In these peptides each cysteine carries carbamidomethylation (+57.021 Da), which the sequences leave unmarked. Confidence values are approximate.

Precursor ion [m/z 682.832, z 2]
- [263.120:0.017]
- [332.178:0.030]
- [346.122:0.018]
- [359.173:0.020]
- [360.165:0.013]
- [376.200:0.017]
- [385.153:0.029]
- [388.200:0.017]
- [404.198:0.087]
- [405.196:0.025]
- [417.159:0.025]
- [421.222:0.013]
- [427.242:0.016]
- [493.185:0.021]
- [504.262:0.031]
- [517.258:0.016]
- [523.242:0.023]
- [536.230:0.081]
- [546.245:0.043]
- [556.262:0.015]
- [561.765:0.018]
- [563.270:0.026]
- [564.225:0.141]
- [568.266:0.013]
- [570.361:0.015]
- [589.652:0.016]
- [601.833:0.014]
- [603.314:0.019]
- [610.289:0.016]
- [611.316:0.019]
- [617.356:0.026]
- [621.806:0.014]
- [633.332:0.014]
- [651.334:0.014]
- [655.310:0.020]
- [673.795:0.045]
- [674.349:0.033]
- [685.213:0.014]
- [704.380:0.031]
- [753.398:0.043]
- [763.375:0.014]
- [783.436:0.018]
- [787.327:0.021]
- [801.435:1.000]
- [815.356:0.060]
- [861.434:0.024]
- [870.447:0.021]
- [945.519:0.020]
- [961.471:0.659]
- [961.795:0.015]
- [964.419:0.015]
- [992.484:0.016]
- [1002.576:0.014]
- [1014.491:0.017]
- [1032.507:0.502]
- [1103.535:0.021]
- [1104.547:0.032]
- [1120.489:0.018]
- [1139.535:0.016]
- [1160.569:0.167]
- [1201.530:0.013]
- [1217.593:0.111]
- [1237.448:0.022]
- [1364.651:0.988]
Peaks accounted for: [(504.262, "y4"), (617.356, "y5"), (704.380, "y6"), (801.435, "y7"), (961.471, "y8"), (1032.507, "y9"), (1103.535, "y10"), (1160.569, "y11"), (1217.593, "y12"), (404.198, "b5"), (564.225, "b6"), (783.436, "y7-H2O"), (1014.491, "y9-H2O"), (376.200, "a5"), (536.230, "a6"), (1364.651, "precursor"), (556.262, "int. PSLEE")]
Possible identities:
#1 FGGAACPSLEEVK (confidence 99%)
Share of listed intensity explained: 80%; Bonds covered: 9 of 12; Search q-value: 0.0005; Precursor neutral mass: 1363.649 Da; Order taken from the database: E10-K13

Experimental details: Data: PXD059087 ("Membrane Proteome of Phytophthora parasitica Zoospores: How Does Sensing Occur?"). The sample was obtained from Phytophthora nicotianae. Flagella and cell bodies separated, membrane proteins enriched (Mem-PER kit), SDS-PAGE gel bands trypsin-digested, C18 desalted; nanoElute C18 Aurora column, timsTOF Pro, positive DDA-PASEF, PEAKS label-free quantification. Recorded for this sample: material: zoospore cell body membrane fraction; time: zoospore stage; medium: V8 liquid medium, then 2% water agar for 7 days, zoospores released in water; extract: membrane-enriched (Mem-PER), SDS-PAGE gel band in-gel tryptic digest. Cleaved with trypsin. The mass spectrometer used for acquisition was timsTOF Pro.